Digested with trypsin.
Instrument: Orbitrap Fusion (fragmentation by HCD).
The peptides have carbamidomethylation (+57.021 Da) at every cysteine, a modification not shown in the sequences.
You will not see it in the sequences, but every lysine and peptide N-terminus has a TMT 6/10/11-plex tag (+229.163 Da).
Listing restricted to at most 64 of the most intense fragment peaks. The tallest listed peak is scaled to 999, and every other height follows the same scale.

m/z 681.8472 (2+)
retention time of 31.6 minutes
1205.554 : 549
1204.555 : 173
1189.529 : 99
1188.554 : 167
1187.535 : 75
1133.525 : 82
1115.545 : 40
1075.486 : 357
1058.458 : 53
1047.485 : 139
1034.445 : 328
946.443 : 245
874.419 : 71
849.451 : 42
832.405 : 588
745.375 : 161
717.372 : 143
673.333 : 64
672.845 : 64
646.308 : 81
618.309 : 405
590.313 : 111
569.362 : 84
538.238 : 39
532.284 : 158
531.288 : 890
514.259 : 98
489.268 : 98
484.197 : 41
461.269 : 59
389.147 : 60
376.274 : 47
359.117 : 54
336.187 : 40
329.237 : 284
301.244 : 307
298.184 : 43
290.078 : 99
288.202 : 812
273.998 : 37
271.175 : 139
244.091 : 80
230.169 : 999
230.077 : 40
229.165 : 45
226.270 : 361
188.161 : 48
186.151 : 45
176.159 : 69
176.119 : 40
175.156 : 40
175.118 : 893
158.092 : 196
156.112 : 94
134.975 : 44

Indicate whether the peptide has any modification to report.
No, none to report.

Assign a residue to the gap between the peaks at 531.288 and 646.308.
The distance between the peaks is 115.020, which fits the residue mass of aspartate (D), 115.027.

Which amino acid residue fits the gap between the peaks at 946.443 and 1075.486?
The gap equals 129.043 and corresponds to glutamate (E), which has a residue mass of 129.043.

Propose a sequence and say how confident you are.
{"VCEVDNELR": 0.99}

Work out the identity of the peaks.
m/z 158.092: y1-NH3
m/z 175.118: y1
m/z 230.077: int DN
m/z 230.169: cleaved tag
m/z 244.091: int NE
m/z 271.175: y2-NH3
m/z 288.202: y2
m/z 290.078: int CE
m/z 301.244: a1
m/z 329.237: b1
m/z 359.117: int DNE
m/z 389.147: int CEV
m/z 461.269: a2
m/z 489.268: b2
m/z 514.259: y4-NH3
m/z 531.288: y4
m/z 590.313: a3
m/z 618.309: b3
m/z 646.308: y5
m/z 672.845: precursor-H2O²⁺
m/z 673.333: precursor-NH3²⁺
m/z 717.372: b4
m/z 745.375: y6
m/z 832.405: b5
m/z 874.419: y7
m/z 946.443: b6
m/z 1034.445: y8
m/z 1047.485: a7
m/z 1058.458: b7-NH3
m/z 1075.486: b7
m/z 1188.554: b8

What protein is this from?
Deoxynucleoside triphosphate triphosphohydrolase SAMHD1 (SAMHD1, Q9Y3Z3), residues 340 to 348.